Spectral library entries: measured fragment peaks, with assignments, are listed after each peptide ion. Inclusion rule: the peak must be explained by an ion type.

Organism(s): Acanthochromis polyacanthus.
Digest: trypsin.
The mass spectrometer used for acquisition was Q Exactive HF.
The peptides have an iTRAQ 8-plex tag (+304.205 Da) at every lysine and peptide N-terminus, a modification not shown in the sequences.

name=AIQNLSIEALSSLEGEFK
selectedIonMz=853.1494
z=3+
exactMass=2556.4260
mass  I(rel) %  label
1244.703  32  b9
1200.643  20  y8
1173.671  26  b8
1113.600  20  y7
1044.636  21  b7
1026.593  29  y6
931.547  50  b6
895.472  10  y5-18
844.518  41  b5
784.453  65  y4
731.432  25  b4
617.391  31  b3
598.384  49  y2
489.334  37  b2
451.315  100  y1
401.203  7  internal SIEA
376.246  42  b1
330.167  21  internal SIE
314.169  7  internal IEA
305.210  34  intact tag
102.055  18  imm E
Match probability: 99%

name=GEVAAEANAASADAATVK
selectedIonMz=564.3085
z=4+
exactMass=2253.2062
mass  I(rel) %  label
932.493  10  b7
861.460  24  b6
732.415  29  b5
722.465  7  y4
704.458  4  y4-18
661.380  42  b4
651.435  18  y3
590.343  49  b3
562.346  8  a3
550.383  26  y2
491.274  41  b2
463.279  4  a2
451.316  100  y1
362.230  6  b1
345.141  9  internal ASAD
305.210  15  intact tag
272.124  4  internal AAE
257.125  12  internal ANA
230.112  4  internal AAS
212.103  10  internal AAS-18
201.124  7  internal TV
201.087  21  internal AE
187.071  7  internal AD
186.087  21  internal AN
183.077  7  internal AE-18
173.129  22  internal TV-28
173.093  12  internal AT
159.076  15  internal AS
143.082  9  internal AA
141.066  9  internal AS-18
131.082  6  internal AS-28
102.055  20  imm E
Match probability: 99%